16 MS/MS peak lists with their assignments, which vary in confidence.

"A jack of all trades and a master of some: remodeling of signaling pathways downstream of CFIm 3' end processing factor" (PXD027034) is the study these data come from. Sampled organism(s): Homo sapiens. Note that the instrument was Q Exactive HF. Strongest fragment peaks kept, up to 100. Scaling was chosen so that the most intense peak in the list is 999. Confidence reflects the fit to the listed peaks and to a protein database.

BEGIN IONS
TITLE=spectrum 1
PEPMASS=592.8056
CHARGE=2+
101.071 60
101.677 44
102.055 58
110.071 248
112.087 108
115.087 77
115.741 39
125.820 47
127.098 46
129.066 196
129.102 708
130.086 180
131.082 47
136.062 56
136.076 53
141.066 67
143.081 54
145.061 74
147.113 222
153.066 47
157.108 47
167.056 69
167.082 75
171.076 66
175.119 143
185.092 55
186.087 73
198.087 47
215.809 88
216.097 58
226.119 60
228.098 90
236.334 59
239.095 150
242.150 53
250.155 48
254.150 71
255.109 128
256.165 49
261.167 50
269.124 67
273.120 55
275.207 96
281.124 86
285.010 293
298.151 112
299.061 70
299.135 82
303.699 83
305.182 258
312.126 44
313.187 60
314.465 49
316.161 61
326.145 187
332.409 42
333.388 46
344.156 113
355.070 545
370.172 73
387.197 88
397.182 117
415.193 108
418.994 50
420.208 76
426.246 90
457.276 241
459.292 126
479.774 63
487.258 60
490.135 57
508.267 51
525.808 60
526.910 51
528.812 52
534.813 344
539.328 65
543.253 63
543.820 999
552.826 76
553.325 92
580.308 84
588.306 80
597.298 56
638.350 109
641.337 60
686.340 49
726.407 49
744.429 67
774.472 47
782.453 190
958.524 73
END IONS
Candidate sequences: {"RS[+79.9663]SIIKDGTK": "55%", "RSS[+79.9663]IIKDGTK": "45%"}
The doubt is over which residue is modified.
Annotation (top candidate):
112.087 imm. R-NH3
129.102 y1-H2O
130.086 y1-NH3
147.113 y1
305.182 y3
420.208 y4
426.246 b4-H3PO4
539.328 b5-H3PO4
543.820 p-H3PO4++
774.472 y7
782.453 b7-H3PO4

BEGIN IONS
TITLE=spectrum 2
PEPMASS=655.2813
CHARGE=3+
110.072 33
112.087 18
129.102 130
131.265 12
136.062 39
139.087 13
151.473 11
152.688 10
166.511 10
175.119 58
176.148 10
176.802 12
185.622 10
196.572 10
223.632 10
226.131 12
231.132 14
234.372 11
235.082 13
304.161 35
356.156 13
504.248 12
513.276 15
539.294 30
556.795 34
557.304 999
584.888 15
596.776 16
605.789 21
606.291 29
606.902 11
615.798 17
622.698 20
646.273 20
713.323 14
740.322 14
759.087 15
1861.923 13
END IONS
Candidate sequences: unidentified

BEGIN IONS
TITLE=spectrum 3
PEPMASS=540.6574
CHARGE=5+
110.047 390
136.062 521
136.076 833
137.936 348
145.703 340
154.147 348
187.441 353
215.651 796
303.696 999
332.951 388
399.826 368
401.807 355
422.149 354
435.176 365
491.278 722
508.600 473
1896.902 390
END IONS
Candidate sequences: not identified

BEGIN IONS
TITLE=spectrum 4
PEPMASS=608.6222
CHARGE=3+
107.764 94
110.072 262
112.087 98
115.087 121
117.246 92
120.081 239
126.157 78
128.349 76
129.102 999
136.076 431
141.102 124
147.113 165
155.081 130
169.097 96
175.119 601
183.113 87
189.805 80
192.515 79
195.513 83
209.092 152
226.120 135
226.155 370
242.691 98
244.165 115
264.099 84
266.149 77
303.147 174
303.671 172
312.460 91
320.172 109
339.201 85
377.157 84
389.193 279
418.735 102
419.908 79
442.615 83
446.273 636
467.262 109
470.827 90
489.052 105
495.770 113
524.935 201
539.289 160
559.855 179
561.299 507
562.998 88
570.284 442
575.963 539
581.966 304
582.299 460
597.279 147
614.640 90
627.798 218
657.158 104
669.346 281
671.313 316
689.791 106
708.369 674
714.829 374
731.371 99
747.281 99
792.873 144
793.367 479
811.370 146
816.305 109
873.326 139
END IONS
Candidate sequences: not identified

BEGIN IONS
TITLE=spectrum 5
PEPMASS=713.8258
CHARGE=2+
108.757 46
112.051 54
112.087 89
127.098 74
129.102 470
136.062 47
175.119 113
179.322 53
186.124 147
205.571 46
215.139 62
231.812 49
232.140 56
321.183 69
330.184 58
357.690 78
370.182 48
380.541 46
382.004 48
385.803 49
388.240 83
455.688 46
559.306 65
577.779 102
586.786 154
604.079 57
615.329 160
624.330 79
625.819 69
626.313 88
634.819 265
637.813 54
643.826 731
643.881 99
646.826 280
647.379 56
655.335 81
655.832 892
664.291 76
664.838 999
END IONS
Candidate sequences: unknown

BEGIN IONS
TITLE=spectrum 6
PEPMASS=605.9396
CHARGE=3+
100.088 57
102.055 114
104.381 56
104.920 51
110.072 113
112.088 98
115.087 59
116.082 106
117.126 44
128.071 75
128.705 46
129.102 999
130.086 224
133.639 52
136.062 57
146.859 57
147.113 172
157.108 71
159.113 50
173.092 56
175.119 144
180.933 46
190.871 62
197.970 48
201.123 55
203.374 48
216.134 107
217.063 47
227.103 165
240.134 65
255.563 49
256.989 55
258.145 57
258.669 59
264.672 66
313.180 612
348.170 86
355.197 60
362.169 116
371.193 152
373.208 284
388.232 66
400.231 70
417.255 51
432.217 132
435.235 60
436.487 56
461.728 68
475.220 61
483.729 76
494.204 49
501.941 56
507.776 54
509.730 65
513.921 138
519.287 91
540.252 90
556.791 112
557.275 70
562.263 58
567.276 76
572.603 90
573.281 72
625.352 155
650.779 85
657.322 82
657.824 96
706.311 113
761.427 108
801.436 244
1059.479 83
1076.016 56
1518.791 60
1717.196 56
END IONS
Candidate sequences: not identified

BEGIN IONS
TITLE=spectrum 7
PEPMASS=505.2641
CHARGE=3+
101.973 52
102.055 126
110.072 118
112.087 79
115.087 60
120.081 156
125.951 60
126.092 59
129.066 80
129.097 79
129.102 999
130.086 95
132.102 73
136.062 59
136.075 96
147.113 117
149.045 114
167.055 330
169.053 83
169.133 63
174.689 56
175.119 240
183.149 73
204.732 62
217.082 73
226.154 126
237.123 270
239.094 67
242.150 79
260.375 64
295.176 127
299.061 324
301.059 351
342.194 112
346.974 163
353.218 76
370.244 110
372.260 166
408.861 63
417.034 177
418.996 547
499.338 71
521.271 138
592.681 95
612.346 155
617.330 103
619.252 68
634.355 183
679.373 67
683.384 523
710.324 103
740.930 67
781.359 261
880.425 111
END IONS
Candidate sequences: {"TYKQLVAGNS[+79.9663]PKK": "99%"}
Theoretical neutral mass: 1512.7701 Da
Mass error: +0.2 ppm
Cleavages seen: 6 of 12
Annotation:
129.102 y1-H2O
130.086 y1-NH3
136.075 imm. Y
147.113 y1
237.123 a2
342.194 y7-H3PO4++
370.244 int(KQL)
372.260 y3
521.271 b4
612.346 y6-H3PO4
617.330 b5-NH3
634.355 b5
683.384 y7-H3PO4
710.324 y6
781.359 y7
880.425 y8

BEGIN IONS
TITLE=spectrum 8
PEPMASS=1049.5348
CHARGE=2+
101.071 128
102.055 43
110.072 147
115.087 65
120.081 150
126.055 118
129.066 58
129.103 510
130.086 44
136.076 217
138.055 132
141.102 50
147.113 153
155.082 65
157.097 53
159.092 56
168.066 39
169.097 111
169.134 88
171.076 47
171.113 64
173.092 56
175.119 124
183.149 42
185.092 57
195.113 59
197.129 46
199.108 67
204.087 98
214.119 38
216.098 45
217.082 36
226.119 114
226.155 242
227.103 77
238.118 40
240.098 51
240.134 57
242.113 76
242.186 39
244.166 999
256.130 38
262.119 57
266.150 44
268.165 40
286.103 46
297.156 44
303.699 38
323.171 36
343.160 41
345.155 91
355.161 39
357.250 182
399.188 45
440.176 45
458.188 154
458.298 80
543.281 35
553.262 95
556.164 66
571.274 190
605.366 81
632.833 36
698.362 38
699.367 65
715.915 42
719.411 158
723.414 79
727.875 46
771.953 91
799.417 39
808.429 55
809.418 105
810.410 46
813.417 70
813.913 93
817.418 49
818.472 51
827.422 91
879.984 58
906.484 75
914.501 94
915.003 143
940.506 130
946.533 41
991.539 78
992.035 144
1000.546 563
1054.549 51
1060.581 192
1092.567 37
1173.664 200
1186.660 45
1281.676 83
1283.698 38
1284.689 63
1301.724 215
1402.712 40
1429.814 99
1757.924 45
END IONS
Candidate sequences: {"TAS[+79.9663]TDLKQLNQVNFTLPK": "80%", "TAST[+79.9663]DLKQLNQVNFTLPK": "10%"}
The doubt is over which residue is modified.
Annotation (top candidate):
101.071 imm. Q
120.081 imm. F
129.103 y1-H2O
130.086 y1-NH3
147.113 y1
155.082 b2-H2O
173.092 b2
214.119 int(VN)
217.082 int(TD)
226.155 y2-H2O
242.113 b3-H3PO4
242.186 int(LK)
244.166 y2
262.119 int(NF)
343.160 b4-H3PO4
357.250 y3
458.188 b5-H3PO4
458.298 y4
556.164 b5
571.274 b6-H3PO4
605.366 y5
698.362 b13-H3PO4++
699.367 b7-H3PO4
719.411 y6
771.953 y13++
818.472 y7
827.422 b8-H3PO4
879.984 y15++
914.501 y16-H3PO4++
915.003 y16-H3PO4++ isotope
940.506 b9-H3PO4
946.533 y8
1000.546 p-H3PO4++
1054.549 b10-H3PO4
1060.581 y9
1173.664 y10
1281.676 b12-H3PO4
1283.698 y11-H2O
1284.689 y11-NH3
1301.724 y11
1429.814 y12

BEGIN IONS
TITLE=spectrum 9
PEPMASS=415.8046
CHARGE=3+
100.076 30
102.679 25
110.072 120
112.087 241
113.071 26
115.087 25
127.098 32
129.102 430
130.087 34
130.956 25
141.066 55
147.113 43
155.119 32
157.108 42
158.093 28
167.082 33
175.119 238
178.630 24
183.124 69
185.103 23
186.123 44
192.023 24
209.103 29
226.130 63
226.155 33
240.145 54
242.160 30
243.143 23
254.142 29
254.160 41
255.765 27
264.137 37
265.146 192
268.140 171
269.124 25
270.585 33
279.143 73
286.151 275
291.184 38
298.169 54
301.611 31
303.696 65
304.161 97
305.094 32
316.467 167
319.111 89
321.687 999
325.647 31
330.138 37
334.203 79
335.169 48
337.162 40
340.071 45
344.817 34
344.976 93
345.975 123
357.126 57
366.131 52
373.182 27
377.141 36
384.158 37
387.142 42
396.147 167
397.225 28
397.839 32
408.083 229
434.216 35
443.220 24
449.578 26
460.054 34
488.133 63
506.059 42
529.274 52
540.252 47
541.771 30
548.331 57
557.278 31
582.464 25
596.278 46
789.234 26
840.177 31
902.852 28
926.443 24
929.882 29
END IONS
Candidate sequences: not identified

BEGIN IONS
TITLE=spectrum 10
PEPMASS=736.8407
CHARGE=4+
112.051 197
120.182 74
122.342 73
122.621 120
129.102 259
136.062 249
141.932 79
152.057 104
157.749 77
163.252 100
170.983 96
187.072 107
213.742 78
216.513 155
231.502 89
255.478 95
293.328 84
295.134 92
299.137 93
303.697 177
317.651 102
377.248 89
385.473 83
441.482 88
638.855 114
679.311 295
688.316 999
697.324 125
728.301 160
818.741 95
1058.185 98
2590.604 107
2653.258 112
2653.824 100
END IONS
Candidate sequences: unassigned

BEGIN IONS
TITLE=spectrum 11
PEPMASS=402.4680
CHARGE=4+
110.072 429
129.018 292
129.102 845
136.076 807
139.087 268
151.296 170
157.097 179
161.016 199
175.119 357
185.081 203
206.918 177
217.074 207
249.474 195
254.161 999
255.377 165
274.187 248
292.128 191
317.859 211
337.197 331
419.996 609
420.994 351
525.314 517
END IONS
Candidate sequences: no confident match

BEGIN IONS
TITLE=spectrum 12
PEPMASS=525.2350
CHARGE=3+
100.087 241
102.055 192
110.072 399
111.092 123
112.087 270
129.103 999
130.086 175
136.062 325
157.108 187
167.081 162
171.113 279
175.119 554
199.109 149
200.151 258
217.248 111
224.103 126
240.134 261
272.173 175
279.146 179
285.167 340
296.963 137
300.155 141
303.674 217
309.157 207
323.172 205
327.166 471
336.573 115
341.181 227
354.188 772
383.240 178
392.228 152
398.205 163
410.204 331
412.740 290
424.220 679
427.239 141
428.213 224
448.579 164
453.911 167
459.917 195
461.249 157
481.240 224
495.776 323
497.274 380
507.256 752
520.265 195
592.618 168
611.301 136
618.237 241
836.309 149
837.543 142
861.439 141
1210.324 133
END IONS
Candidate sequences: not identified

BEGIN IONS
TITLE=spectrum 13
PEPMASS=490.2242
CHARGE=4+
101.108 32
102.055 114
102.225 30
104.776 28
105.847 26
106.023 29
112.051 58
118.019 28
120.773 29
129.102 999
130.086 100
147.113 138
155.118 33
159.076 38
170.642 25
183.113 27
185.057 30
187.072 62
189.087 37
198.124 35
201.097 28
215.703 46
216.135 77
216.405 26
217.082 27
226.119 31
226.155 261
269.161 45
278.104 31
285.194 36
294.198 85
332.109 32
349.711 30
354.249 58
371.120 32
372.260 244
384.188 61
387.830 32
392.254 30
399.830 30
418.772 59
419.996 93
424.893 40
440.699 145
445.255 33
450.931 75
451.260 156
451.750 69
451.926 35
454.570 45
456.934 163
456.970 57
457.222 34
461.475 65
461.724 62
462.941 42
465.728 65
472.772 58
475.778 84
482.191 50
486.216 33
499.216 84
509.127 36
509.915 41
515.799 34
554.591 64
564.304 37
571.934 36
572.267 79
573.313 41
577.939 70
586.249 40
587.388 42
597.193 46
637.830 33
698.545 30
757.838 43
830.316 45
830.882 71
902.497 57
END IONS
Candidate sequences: no reliable match

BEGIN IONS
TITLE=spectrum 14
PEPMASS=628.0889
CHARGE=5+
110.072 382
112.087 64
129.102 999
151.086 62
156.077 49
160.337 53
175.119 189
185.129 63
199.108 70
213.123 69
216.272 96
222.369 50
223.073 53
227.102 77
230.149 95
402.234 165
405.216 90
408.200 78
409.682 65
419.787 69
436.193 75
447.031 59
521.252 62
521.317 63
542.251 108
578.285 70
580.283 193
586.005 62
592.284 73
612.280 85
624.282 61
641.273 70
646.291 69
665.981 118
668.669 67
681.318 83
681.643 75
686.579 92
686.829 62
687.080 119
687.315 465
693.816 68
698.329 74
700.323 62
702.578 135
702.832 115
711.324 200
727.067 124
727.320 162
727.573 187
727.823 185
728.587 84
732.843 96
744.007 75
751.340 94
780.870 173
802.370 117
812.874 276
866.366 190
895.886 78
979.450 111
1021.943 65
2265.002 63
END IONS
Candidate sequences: not identified

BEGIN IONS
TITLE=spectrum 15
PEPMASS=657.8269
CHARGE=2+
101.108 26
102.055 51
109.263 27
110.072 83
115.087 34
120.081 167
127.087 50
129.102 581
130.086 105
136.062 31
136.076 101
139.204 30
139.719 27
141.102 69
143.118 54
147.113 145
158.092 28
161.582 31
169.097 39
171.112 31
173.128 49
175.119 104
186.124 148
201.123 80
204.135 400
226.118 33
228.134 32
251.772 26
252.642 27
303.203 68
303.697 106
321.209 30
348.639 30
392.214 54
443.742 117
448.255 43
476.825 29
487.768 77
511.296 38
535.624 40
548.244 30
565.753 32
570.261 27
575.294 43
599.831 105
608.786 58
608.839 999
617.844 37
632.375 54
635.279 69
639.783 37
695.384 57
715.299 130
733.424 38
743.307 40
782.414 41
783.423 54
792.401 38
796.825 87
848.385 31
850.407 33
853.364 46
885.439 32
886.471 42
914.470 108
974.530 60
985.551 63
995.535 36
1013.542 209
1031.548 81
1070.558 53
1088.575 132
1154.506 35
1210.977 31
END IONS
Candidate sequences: {"KGGPGSTLS[+79.9663]FVGK": "85%", "KGGPGST[+79.9663]LSFVGK": "10%"}
The doubt is over which residue is modified.
Theoretical neutral mass: 1313.6381 Da
Mass error: +0.9 ppm
Cleavages seen: 4 of 12
Annotation (top candidate):
101.108 a1
120.081 imm. F
129.102 y1-H2O
130.086 y1-NH3
147.113 y1
169.097 b2-NH3
186.124 b2
204.135 y2
226.118 b3-NH3
303.203 y3
487.768 y10-H3PO4++
608.839 p-H3PO4++
632.375 y6-H3PO4
733.424 y7-H3PO4
848.385 b9-NH3
914.470 b10-H3PO4
974.530 y10-H3PO4
1013.542 b11-H3PO4
1031.548 y11-H3PO4
1070.558 b12-H3PO4
1088.575 y12-H3PO4

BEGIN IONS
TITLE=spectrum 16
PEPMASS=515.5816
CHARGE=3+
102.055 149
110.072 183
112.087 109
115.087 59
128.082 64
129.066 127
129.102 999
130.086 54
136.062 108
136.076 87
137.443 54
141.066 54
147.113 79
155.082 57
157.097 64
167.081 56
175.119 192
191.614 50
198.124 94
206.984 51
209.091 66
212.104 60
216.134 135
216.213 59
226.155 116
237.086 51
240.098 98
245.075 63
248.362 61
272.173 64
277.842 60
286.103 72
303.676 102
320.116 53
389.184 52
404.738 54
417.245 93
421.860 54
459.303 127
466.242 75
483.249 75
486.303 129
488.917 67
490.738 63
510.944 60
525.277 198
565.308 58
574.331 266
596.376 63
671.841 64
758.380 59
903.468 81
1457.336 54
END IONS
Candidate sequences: unassigned